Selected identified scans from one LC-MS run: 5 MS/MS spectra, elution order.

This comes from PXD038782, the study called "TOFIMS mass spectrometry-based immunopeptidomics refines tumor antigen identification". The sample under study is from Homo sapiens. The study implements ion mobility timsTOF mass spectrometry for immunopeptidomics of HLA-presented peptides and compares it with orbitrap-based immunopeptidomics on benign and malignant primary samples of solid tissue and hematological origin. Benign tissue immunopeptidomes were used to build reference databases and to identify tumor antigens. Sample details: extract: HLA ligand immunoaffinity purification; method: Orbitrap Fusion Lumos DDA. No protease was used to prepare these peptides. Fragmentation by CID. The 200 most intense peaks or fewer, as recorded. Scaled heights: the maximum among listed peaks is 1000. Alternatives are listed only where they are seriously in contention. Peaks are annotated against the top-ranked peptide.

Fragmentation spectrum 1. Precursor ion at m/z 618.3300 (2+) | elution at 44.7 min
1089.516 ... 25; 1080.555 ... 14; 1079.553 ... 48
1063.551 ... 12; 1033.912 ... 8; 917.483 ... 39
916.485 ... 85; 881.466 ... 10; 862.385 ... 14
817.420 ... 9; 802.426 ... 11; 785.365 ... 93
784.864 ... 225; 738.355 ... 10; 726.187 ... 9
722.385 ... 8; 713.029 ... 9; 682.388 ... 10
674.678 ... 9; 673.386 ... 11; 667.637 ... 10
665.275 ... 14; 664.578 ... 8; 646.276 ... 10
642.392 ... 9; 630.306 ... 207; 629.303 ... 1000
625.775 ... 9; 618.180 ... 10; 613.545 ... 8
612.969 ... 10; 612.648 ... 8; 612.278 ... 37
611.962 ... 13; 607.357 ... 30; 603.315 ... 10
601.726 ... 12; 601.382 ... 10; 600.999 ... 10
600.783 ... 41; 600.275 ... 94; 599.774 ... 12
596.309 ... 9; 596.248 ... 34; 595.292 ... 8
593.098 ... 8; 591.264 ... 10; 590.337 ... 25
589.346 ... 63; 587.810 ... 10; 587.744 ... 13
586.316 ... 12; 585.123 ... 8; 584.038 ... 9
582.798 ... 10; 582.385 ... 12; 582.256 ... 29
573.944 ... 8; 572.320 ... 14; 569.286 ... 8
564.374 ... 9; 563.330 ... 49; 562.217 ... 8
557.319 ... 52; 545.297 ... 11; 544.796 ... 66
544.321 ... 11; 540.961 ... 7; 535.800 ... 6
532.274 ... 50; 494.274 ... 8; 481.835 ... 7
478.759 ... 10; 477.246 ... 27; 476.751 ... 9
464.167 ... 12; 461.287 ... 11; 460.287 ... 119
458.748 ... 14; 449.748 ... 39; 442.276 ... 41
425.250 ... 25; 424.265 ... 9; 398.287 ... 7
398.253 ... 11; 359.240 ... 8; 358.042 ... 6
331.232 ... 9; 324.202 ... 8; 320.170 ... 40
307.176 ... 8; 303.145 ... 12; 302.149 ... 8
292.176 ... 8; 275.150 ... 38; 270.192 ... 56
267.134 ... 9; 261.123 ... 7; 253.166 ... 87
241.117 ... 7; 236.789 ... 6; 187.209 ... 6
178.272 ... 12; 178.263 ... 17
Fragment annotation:
y2 +TF	267.134
y4 +RA	494.274
y5 +I	607.357
y6 +D	722.385
y8 +PP	916.485
y8++	458.748
y9 +Y	1079.553
b2 +RY	320.170
b5 +PPD	629.303
b7++ +IR	449.748
y4-NH3	477.246
y5-H2O	589.346
y5-NH3	590.337
b2-NH3	303.145
b5-NH3	612.278
b7-NH3	881.466
b8-NH3++	476.751
a2	292.176
int. YP	261.123
int. IR	270.192
int. IRAT	442.276
b5 isotope	630.306
y8 isotope	917.483
y9 isotope	1080.555
Plausible peptides:
  RYPPDIRATF | very likely, 90%
Monoisotopic mass: 1234.6459 Da
Explained intensity: 53%
Organism: Homo sapiens

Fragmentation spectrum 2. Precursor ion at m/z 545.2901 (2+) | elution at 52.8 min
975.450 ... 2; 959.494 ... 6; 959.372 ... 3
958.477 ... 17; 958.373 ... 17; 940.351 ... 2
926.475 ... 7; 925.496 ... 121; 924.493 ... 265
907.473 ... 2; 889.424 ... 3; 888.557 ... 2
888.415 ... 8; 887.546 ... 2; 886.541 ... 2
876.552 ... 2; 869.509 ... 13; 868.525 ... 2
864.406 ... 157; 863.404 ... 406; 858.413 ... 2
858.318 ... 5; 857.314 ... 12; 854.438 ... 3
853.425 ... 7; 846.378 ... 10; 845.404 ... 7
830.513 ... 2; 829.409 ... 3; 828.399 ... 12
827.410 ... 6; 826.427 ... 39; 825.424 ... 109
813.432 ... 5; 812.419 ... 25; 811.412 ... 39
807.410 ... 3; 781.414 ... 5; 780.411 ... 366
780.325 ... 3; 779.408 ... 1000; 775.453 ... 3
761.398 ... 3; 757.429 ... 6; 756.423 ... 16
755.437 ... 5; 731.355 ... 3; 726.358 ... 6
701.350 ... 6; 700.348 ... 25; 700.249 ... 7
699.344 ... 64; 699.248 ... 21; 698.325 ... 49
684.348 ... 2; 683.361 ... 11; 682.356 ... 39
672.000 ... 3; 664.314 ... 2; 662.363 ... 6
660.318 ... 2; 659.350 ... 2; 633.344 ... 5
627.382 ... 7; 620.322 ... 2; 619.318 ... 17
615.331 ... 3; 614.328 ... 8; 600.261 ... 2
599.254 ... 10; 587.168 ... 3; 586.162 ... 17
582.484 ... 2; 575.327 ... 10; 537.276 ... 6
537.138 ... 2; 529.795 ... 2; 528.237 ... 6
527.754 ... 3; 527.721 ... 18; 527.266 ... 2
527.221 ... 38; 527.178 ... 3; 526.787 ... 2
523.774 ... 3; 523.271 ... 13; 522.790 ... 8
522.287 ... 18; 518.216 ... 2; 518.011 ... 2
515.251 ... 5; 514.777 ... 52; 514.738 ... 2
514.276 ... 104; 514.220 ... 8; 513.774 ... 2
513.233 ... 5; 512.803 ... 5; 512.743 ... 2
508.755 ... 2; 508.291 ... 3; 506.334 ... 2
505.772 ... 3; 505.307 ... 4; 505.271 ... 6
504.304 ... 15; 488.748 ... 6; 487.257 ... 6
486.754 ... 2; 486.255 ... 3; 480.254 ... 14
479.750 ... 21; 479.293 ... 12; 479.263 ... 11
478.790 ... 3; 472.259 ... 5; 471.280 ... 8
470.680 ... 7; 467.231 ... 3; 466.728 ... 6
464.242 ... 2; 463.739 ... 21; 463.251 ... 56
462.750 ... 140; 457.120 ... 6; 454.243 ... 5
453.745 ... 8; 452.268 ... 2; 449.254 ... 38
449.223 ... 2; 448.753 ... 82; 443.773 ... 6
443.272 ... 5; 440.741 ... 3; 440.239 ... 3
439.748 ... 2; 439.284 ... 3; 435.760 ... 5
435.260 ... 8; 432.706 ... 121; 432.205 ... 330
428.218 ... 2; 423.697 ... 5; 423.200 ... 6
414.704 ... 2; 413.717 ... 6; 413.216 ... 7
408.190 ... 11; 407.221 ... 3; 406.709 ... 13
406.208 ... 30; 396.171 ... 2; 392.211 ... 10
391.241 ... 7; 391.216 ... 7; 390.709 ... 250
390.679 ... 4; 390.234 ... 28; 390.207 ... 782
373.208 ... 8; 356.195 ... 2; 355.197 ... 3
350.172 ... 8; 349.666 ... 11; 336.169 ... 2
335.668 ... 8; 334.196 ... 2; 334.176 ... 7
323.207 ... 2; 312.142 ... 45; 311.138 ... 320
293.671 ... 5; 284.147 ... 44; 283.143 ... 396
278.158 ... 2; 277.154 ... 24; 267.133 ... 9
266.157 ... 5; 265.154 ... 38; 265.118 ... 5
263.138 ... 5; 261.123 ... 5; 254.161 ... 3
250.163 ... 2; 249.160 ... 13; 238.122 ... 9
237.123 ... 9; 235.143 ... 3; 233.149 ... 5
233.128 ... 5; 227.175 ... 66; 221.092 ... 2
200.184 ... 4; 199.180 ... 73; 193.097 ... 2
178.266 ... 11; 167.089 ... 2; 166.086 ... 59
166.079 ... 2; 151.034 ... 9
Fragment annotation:
y1 +F	166.086
y2 +V	265.154
y3 +Y	428.218
y4 +S	515.251
y7 +PNH	863.404
y7++	432.205
y8++ +L	488.748
b2 +LL	227.175
b5 +PNH	575.327
b6 +S	662.363
b7 +Y	825.424
b7++	413.216
b8 +V	924.493
b8++	462.750
y7-NH3	846.378
y7-H2O++	423.200
y8-H2O	958.477
b7-H2O	807.410
b8-NH3	907.473
b8-H2O++	453.745
a2	199.180
int. SYV	350.172
int. PNHSY	599.254
int. PNHSYV	698.325
y1 isotope	167.089
a2 isotope	200.184
y2 isotope	266.157
b7++ isotope	413.717
y7++ isotope	432.706
b8-H2O++ isotope	454.243
b8++ isotope	463.251
int. PNHSY isotope	600.261
b7 isotope	826.427
y7 isotope	864.406
b8 isotope	925.496
Plausible peptides:
  LLPNHSYVF | near certain, 99%
Monoisotopic mass: 1088.5655 Da
Explained intensity: 32%
Organism: Homo sapiens

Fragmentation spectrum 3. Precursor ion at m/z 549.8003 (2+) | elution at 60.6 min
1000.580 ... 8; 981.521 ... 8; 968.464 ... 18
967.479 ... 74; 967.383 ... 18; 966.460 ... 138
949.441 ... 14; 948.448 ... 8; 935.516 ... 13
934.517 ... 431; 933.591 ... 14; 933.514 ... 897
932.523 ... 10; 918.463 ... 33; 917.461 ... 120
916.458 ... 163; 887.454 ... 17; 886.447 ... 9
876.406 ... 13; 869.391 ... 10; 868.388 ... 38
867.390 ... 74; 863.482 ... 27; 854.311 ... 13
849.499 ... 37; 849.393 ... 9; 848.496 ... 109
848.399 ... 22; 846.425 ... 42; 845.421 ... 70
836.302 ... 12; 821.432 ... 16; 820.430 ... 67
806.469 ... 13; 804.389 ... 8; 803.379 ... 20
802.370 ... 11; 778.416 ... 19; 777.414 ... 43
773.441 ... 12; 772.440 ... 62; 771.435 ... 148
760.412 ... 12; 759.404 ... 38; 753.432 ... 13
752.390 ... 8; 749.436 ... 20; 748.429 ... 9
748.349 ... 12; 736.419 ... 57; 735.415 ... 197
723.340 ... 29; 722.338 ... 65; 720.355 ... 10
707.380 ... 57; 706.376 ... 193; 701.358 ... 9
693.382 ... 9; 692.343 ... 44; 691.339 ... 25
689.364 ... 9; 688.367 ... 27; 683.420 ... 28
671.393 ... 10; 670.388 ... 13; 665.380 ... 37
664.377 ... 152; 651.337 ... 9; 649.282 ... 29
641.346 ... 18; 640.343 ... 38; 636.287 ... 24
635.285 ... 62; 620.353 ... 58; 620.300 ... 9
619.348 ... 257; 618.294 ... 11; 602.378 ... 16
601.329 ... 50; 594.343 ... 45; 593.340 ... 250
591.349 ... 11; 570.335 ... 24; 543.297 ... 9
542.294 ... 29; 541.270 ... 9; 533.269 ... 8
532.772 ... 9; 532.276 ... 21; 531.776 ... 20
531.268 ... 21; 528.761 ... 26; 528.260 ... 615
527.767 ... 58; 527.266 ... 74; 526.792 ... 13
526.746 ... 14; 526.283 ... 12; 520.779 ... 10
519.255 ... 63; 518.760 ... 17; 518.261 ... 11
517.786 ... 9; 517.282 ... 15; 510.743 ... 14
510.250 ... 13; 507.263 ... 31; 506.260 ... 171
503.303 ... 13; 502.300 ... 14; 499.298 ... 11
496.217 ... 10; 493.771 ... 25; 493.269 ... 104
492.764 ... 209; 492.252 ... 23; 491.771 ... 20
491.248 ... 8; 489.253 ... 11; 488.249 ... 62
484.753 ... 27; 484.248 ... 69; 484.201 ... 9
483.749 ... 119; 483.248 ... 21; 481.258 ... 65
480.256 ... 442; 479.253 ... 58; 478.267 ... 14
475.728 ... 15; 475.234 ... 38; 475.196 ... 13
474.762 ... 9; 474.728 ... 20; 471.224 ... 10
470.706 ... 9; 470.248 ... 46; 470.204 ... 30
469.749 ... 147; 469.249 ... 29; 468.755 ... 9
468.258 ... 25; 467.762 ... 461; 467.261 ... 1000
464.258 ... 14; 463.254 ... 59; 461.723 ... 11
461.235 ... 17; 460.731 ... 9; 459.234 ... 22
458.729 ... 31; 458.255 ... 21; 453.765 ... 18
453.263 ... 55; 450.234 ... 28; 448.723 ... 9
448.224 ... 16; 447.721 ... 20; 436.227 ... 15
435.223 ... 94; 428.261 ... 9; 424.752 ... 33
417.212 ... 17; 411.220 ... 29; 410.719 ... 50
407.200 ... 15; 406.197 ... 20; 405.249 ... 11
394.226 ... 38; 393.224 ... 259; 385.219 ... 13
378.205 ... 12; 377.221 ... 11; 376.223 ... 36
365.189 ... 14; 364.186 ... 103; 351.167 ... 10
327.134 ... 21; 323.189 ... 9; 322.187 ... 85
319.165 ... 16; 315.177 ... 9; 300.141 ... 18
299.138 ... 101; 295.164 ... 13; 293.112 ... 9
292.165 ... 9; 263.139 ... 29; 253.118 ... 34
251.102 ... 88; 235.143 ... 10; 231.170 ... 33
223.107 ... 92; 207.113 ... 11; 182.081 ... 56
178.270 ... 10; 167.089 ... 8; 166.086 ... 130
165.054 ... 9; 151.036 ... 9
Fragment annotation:
y1 +F	166.086
y2 +R	322.187
y3 +A	393.224
y4 +S	480.256
y5 +I	593.340
y6 +A	664.377
y7 +A	735.415
y8 +I	848.496
y8++	424.752
b2 +SY	251.102
b3 +I	364.186
b4 +A	435.223
b5 +A	506.260
b6 +I	619.348
b7 +S	706.376
b8 +A	777.414
b9 +R	933.514
b9++	467.261
b4-H2O	417.212
b5-H2O	488.249
b6-H2O	601.329
b7-H2O	688.367
b8-H2O	759.404
b9-H2O++	458.255
a2	223.107
a5	478.267
a6	591.349
int. SAR	315.177
int. ISAR	428.261
y1 isotope	167.089
y2 isotope	323.189
b3 isotope	365.189
y3 isotope	394.226
b4 isotope	436.227
b9++ isotope	467.762
y4 isotope	481.258
b5-H2O isotope	489.253
b5 isotope	507.263
y5 isotope	594.343
b6 isotope	620.353
y6 isotope	665.380
b7-H2O isotope	689.364
b7 isotope	707.380
y7 isotope	736.419
b8-H2O isotope	760.412
b8 isotope	778.416
y8 isotope	849.499
b9 isotope	934.517
b9 2nd isotope	935.516
Plausible peptides:
  SYIAAISARF | near certain, 99%
Monoisotopic mass: 1097.5869 Da
Explained intensity: 56%
Looks chimeric with: VYIDQTM[+15.9949]VL (2+), giving y2 231.170, b2 263.139, b3 376.223, y3 378.205, y4 479.253, b4 491.248, b6 720.355, y6 722.338, b7 867.390, b8 966.460

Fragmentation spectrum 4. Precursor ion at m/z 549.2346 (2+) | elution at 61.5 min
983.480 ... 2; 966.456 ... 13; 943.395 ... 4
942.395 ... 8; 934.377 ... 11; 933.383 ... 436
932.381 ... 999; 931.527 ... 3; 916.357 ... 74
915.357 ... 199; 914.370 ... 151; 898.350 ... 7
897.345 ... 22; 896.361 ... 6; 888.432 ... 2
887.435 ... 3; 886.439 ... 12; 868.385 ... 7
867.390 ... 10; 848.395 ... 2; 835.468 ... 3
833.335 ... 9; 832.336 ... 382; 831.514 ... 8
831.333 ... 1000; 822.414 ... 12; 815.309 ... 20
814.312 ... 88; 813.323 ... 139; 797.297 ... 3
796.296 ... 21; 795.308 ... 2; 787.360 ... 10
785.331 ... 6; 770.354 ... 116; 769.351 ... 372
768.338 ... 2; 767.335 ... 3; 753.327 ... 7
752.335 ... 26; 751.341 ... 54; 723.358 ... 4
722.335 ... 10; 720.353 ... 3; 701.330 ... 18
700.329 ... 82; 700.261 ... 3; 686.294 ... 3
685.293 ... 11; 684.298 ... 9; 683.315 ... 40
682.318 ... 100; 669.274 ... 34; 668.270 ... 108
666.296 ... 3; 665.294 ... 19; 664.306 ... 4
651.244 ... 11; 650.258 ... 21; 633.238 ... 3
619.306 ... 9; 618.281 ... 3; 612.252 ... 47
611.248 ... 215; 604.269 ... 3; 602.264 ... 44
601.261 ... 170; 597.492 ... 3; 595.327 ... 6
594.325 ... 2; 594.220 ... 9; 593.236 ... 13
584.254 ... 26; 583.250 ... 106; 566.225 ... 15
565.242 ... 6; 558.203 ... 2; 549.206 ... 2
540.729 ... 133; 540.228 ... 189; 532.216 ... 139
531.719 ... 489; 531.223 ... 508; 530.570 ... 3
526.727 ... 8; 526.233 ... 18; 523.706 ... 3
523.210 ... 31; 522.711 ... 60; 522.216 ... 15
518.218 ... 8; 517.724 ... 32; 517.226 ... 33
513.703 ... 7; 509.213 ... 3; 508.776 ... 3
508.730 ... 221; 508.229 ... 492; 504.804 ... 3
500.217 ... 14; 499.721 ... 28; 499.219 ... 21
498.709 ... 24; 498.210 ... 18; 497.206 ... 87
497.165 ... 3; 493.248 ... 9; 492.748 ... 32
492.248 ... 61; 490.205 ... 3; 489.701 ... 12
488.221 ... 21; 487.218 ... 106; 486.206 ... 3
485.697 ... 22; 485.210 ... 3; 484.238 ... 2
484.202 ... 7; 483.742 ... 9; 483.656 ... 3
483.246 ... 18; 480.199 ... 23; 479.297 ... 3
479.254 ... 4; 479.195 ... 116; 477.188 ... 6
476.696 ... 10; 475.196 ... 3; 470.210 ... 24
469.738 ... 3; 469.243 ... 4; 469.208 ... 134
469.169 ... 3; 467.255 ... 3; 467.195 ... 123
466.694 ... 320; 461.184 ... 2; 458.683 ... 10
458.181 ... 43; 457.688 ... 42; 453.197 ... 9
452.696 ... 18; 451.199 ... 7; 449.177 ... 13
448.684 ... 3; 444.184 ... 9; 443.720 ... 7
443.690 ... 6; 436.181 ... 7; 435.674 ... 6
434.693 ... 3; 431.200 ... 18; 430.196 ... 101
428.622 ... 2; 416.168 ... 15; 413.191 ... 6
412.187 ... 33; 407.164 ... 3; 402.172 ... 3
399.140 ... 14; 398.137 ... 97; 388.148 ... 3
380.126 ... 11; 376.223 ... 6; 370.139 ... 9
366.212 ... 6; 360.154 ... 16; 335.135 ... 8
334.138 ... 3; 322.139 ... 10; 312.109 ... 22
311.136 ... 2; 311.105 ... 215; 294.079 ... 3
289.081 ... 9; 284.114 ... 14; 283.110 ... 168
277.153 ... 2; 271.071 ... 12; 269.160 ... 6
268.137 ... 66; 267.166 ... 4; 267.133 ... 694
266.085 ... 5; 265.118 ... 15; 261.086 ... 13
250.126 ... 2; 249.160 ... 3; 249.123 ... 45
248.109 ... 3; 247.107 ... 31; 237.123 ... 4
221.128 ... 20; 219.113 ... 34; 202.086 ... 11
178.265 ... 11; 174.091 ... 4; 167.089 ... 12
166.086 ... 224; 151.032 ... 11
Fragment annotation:
y1 +F	166.086
y2 +T	267.133
y3 +Y	430.196
y4 +G	487.218
y5 +N	601.261
y6 +V	700.329
y7 +S	787.360
b2 +M[+15.9949]Y	311.105
b3 +S	398.137
b4 +V	497.206
b5 +N	611.248
b6 +G	668.270
b7 +Y	831.333
b8 +T	932.381
y2-H2O	249.123
y3-H2O	412.187
y4-H2O	469.208
y5-H2O	583.250
y6-H2O	682.318
y7-H2O	769.351
b2-CH4SO	247.107
b3-CH4SO	334.138
b3-H2O	380.126
b4-H2O	479.195
b5-H2O	593.236
b5-NH3	594.220
b6-CH4SO	604.269
b6-H2O	650.258
b6-NH3	651.244
b7-CH4SO	767.335
b7-H2O	813.323
b7-NH3	814.312
b8-CH4SO	868.385
b8-H2O	914.370
b8-NH3	915.357
a2	283.110
a3	370.139
prec-H2O++	540.228
int. YT-CO	237.123
int. YT	265.118
int. GYT	322.139
int. NGY	335.135
int. NGYT	436.181
y1 isotope	167.089
b2-CH4SO isotope	248.109
y2-H2O isotope	250.126
y2 isotope	268.137
a2 isotope	284.114
b2 isotope	312.109
b3 isotope	399.140
y3-H2O isotope	413.191
y3 isotope	431.200
y4-H2O isotope	470.210
b4-H2O isotope	480.199
y4 isotope	488.221
b4 isotope	498.210
prec-H2O++ isotope	540.729
y5-H2O isotope	584.254
y5 isotope	602.264
b5 isotope	612.252
b6 isotope	669.274
y6 isotope	701.330
b7-CH4SO isotope	768.338
y7-H2O isotope	770.354
b7-NH3 isotope	815.309
b7 isotope	832.336
b7 2nd isotope	833.335
b8-NH3 isotope	916.357
b8 isotope	933.383
Plausible peptides:
  M[+15.9949]YSVNGYTF | near certain, 99%
Monoisotopic mass: 1096.4535 Da
Explained intensity: 68%
Organism: Homo sapiens
Looks chimeric with: VYIDQTM[+15.9949]VL (2+), giving b3 376.223, y4 479.254, b5 619.306, b6 720.353, y6 722.335, b7 867.390, b8 966.456

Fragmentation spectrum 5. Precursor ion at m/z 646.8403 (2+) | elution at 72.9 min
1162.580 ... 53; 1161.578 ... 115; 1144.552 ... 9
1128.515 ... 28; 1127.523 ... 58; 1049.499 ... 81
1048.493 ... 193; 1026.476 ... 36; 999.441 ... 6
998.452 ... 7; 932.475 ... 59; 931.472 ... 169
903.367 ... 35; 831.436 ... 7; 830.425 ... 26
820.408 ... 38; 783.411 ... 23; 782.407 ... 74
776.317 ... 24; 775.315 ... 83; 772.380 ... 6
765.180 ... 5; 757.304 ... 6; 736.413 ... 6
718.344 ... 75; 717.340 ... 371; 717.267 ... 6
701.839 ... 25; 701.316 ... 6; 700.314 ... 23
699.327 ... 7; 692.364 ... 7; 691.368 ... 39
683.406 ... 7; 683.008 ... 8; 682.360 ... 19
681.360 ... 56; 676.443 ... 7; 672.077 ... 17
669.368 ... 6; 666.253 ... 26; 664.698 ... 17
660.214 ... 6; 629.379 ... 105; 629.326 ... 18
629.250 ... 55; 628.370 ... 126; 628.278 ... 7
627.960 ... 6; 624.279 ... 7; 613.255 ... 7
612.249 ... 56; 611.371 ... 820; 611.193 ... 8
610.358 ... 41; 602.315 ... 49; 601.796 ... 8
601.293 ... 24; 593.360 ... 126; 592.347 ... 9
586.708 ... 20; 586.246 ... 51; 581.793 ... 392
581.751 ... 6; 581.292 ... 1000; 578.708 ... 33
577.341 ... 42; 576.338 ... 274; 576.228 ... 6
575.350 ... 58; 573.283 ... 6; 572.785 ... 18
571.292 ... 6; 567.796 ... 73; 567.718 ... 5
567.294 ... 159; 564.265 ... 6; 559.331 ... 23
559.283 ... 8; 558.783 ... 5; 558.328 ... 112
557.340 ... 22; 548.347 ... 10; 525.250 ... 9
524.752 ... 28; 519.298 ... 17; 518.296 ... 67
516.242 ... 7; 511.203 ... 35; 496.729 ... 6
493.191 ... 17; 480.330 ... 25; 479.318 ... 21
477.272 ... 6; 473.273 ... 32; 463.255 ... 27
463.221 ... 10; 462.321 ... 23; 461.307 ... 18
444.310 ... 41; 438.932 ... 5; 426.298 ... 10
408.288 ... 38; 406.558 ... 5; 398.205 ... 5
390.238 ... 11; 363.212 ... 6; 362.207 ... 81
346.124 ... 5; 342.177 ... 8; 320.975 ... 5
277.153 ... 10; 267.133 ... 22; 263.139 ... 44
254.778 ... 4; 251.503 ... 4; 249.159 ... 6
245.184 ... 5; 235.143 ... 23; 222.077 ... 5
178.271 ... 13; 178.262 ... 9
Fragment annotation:
y2 +IL	245.184
y4 +NN	473.273
y5 +E	602.315
y6 +D	717.340
y7 +I	830.425
y8 +T	931.472
b2 +VY	263.139
b3 +V	362.207
b4 +T	463.255
b5 +I	576.338
b6 +D	691.368
b7 +E	820.408
b9 +NN	1048.493
b10 +I	1161.578
y6-H2O	699.327
y6-NH3	700.314
b5-H2O	558.328
b10-NH3	1144.552
a2	235.143
a5	548.347
int. NNI	342.177
int. YVTI	477.272
b3 isotope	363.212
b5-H2O isotope	559.331
b5 isotope	577.341
y6-NH3 isotope	701.316
y6 isotope	718.344
y7 isotope	831.436
y8 isotope	932.475
b9 isotope	1049.499
b10 isotope	1162.580
Plausible peptides:
  VYVTIDENNIL | near certain, 99%
Monoisotopic mass: 1291.6660 Da
Explained intensity: 31%
Organism: Homo sapiens
Looks chimeric with: LYLQYTDETF (2+), giving y2 267.133, b2 277.153, b3 390.238, y4 511.203, b4 518.296, y5 612.249, b5 681.360, y6 775.315, b6 782.407, y7 903.367, b8 1026.476, b9 1127.523